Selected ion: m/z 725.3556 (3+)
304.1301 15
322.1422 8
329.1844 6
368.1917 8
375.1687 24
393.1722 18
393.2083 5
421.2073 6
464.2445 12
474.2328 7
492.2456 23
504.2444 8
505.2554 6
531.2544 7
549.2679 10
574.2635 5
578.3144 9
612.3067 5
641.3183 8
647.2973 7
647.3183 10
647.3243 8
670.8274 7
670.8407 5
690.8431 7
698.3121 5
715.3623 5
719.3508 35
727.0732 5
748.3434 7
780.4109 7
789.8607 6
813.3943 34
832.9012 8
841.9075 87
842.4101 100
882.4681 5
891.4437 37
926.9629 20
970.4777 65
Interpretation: AYSAVGPSTSKDETTTTSSGVK (0.90)
Formula: C90H148N24O38; Intensity explained: 85%; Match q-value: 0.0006; Precursor neutral mass: 2173.045 Da; Order not fixed by the main ion series: A1-Y2, P7-T9, S10-E13, T17-K22
Marked peaks: 842.4101 y17 2+ M+1, 841.9075 y17 2+, 970.4777 y20 2+, 891.4437 y18 2+, 719.3508 parent-H2O 3+, 813.3943 y16 2+, 375.1687 b4-H2O, 492.2456 b5, 926.9629 y19 2+, 393.1722 b4, 304.1301 b3-H2O, 647.3183 y20 3+, 549.2679 b6, 578.3144 y6, 832.9012 y17-H2O 2+, 322.1422 b3, 474.2328 b5-H2O, 531.2544 b6-H2O, 647.2973 b13 2+, 670.8274 y13 2+, 748.3434 b15 2+, 780.4109 y8, 421.2073 internal-YSAV, 789.8607 b16-H2O 2+, 574.2635 b12-NH3 2+

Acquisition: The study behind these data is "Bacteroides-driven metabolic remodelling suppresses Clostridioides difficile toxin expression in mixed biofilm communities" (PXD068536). Origin (species): Phocaeicola dorei CL02T00C15. Recorded for this sample: strain: CL02T00C15; medium: SAB+ broth. For digestion, trypsin was used. Run on timsTOF Pro.